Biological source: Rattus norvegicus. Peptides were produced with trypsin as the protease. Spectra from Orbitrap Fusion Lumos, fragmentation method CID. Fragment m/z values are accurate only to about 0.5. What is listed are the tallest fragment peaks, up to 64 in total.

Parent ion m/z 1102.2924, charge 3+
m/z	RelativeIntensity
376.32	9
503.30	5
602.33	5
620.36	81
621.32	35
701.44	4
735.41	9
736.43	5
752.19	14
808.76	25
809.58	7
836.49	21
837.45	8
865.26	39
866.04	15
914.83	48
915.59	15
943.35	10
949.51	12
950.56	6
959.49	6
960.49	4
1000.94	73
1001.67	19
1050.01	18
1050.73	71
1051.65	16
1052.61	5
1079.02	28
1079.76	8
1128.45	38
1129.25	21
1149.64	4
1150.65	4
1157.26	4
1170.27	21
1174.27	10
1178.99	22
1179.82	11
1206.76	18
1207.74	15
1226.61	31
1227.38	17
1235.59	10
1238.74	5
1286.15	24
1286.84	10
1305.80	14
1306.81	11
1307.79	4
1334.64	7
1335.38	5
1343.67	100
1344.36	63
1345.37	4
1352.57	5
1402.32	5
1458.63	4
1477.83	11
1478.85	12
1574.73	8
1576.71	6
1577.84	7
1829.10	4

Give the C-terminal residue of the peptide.
K = lysine.

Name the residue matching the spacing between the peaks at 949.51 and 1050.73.
The two peaks differ by 101.22; this matches threonine (T), residue mass 101.05.

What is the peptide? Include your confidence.
[TMT6plex]-C[Carbamidomethyl]IVVEEGK[TMT6plex]EILVGDVGVTITDPFK[TMT6plex]
Match confidence: 99%
Next best: -

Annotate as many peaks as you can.
m/z 376.32: y1
m/z 620.36: y3
m/z 735.41: y4
m/z 836.49: y5
m/z 949.51: y6
m/z 1050.73: y7
m/z 1149.64: y8
m/z 1206.76: y9
m/z 1305.80: y10
m/z 1477.83: y12
m/z 1576.71: y13
m/z 1352.57: y21(2+)
m/z 1458.63: y23(2+)
m/z 503.30: b2
m/z 701.44: b4
m/z 959.49: b6
m/z 752.19: b9(2+)
m/z 808.76: b10(2+)
m/z 865.26: b11(2+)
m/z 914.83: b12(2+)
m/z 943.35: b13(2+)
m/z 1000.94: b14(2+)
m/z 1050.01: b15(2+)
m/z 1079.02: b16(2+)
m/z 1128.45: b17(2+)
m/z 1178.99: b18(2+)
m/z 1235.59: b19(2+)
m/z 1286.15: b20(2+)
m/z 1343.67: b21(2+)
m/z 1226.61: b19-H2O(2+) or b19-NH3(2+)
m/z 621.32: y3+i
m/z 736.43: y4+i
m/z 837.45: y5+i
m/z 950.56: y6+i
m/z 960.49: b6+i
m/z 1051.65: y7+i
m/z 1150.65: y8+i
m/z 1207.74: y9+i
m/z 1306.81: y10+i
m/z 1478.85: y12+i
m/z 1577.84: y13+i

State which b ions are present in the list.
b2, b4, b6, b9, b10, b11, b12, b13, b14, b15, b16, b17, b18, b19, b20 and b21.

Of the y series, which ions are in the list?
y1, y3, y4, y5, y6, y7, y8, y9, y10, y12, y13, y21 and y23.